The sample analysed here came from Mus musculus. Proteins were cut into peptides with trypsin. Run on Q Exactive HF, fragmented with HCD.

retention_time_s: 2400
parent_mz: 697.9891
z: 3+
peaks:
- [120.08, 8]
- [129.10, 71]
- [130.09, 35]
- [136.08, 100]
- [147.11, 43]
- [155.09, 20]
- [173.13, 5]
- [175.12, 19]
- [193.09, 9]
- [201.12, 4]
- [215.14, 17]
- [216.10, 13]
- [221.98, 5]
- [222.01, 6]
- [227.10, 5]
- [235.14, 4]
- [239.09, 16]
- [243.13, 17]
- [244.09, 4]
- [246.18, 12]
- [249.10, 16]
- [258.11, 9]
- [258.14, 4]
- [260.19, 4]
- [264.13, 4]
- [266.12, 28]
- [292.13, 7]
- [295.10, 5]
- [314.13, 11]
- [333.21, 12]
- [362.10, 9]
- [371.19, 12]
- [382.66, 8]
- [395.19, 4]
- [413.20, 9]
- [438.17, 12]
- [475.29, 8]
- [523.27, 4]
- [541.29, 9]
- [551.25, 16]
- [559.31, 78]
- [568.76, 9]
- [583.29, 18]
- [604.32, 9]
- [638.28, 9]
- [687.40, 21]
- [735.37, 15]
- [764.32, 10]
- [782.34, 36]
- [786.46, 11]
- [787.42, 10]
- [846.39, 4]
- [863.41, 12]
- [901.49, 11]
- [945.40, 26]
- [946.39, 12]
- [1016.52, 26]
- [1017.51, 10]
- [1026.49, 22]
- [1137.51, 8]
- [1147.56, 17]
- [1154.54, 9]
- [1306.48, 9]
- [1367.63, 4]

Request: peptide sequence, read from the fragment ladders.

The precursor is at m/z 697.9891, its charge is 3+, and its neutral mass is 2090.945 Da.

y-ion series, C-terminus onward, starting at 19.018 (water plus a proton):
y1 147.11: +128.09 = K
y2 246.18: +99.07 = V
y3 333.21: +87.03 = S
y5 559.31: +226.10 = a gap that fits E + P (order open)
y6 687.40: +128.09 = K
y7 786.46: +99.06 = V
y8 901.49: +115.03 = D
y9 1016.52: +115.03 = D
y10 1147.56: +131.04 = M
y12 1367.63: +220.07 = a gap that fits G + Y (order open)
How far from the last y ion to MH+? 724.32 = residues not identified by this step

For the b series, read from the N-terminus and start from a proton (1.007):
b2 266.12: +265.11 = a gap that fits H + Q (order open)
b4 438.17: +172.05 = a gap that fits D + G (order open)
b5 551.25: +113.08 = L/I
b6 638.28: +87.03 = S
b8 782.34: +144.06 = a gap that fits G + S (order open)
b9 945.40: +163.06 = Y
b? 1306.48: +361.08 = residues not identified by this step

Joining the ladders at b 638.28 and y 1367.63: 87.05 = S
Joining the ladders at b 782.34 and y 1367.63: 57.01 = G

From these steps alone: <265.11><172.05>LSSGYMDDVK<226.10>SVK. Mass does not tell L from I, so L stands for either.

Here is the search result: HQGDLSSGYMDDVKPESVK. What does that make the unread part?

265.11 Da is HQ, whose residues add up to 265.117.
172.05 Da is GD, whose residues add up to 172.048.
226.10 Da is PE, whose residues add up to 226.095.
The whole peptide comes to 2090.958 Da, against 2090.945 measured.

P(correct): 99%
Peaks accounted for:
129.10  y1-H2O
130.09  y1-NH3
136.08  Imm-Y
147.11  y1
173.13  internal LS-CO
201.12  internal LS
227.10  internal PE
246.18  y2
249.10  b2-NH3
266.12  b2
314.13  internal PES
333.21  y3
362.10  internal MDD
382.66  b8-H2O 2+
413.20  internal PESV
438.17  b4
541.29  y5-H2O
551.25  b5
559.31  y5
638.28  b6
687.40  y6
764.32  b8-H2O
782.34  b8
786.46  y7
901.49  y8
945.40  b9
1016.52  y9
1147.56  y10
1306.48  b12
1367.63  y12